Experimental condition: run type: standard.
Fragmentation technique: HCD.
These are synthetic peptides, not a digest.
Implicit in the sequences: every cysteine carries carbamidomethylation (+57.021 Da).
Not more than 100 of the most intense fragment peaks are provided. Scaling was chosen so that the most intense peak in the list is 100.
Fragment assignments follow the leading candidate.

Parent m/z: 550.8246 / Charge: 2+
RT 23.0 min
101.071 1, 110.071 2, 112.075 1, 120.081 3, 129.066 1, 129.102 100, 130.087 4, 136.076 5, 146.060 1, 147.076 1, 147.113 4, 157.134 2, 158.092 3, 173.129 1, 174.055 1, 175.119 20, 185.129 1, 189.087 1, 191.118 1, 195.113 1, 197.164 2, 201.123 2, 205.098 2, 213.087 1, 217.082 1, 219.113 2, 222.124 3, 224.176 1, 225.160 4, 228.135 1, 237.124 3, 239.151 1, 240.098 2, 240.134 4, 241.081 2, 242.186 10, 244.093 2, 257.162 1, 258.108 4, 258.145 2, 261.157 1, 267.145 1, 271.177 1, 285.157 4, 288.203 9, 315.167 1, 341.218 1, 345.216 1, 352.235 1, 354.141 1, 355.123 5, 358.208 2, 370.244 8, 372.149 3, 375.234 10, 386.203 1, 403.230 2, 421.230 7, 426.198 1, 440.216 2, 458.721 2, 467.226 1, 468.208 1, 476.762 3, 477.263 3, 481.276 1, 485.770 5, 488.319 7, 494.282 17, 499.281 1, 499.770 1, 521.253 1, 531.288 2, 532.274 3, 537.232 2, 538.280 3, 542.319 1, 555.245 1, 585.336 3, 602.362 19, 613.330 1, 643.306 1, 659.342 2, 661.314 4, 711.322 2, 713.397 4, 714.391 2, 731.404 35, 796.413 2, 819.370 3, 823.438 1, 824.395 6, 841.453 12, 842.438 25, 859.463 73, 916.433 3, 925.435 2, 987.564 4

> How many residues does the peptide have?
Its length is 9 residues.

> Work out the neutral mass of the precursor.
1099.635 Da = 2 × (m/z − 1.00728).

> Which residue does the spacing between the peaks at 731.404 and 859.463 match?
The separation is 128.059, consistent with glutamine (Q) at residue mass 128.059.

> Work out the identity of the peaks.
175.119: y(1) +R, 288.203: y(2) +L, 375.234: y(3) +S, 488.319: y(4) +L, 602.362: y(5) +N, 731.404: y(6) +E, 859.463: y(7) +Q, 987.564: y(8) +K, 494.282: y(8)++, 242.186: b(2) +LK, 370.244: b(3) +Q, 613.330: b(5) +EN, 158.092: y(1)-NH3, 271.177: y(2)-NH3, 358.208: y(3)-NH3, 585.336: y(5)-NH3, 713.397: y(6)-H2O, 841.453: y(7)-H2O, 842.438: y(7)-NH3, 421.230: y(7)-H2O++, 485.770: y(8)-NH3++, 224.176: b(2)-H2O, 225.160: b(2)-NH3, 352.235: b(3)-H2O, 481.276: b(4)-H2O, 796.413: b(7)-NH3, 173.129: int(LS-CO), 201.123: int(LS), 228.135: int(NL), 240.098: int(QE-H2O), 244.093: int(EN), 257.162: int(KQ), 258.108: int(QE), 315.167: int(NLS), 354.141: int(QEN-H2O), 372.149: int(QEN), 386.203: int(KQE), 101.071: immonium Q

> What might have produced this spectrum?
LKQENLSLR, probability 99%

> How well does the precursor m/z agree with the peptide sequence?
The computed m/z is 550.8248; the error is therefore -0.3 ppm.